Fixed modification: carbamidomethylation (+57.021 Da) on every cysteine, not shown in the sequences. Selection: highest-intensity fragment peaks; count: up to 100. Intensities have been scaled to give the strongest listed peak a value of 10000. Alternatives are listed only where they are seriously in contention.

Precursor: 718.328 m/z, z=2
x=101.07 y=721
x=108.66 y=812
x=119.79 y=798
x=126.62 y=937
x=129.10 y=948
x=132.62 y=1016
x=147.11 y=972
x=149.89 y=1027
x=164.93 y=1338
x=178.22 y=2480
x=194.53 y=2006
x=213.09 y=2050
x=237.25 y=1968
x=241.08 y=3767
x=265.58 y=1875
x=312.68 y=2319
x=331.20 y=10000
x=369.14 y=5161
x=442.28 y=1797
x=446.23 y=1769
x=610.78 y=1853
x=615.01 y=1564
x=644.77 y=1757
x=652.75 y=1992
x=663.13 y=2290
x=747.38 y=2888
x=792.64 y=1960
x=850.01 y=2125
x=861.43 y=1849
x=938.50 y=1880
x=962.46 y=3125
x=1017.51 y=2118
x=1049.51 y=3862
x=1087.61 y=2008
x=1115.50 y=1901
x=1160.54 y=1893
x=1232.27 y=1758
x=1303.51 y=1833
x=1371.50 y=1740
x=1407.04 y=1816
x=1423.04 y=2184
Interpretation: EEQSTNSTLDPSK, confident, 99%
Molecular formula: C57H94N16O27 | Explained intensity: 44% | Stretches of unproven order: E1-Q3, S7-L9, P11-S12
Annotation: 101.07 imm Q, 129.10 y1-H2O, 147.11 y1, 213.09 DP internal, 241.08 b2-H2O, 331.20 y3, 369.14 b3-H2O, 446.23 y4, 747.38 y7, 861.43 y8, 962.46 y9, 1049.51 y10, 1160.54 y11-NH3

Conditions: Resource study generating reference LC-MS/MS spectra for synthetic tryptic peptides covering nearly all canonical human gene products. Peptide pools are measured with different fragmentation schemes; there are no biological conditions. The sample: run type: standard. The data were collected using HCD fragmentation. Source: synthetic peptides.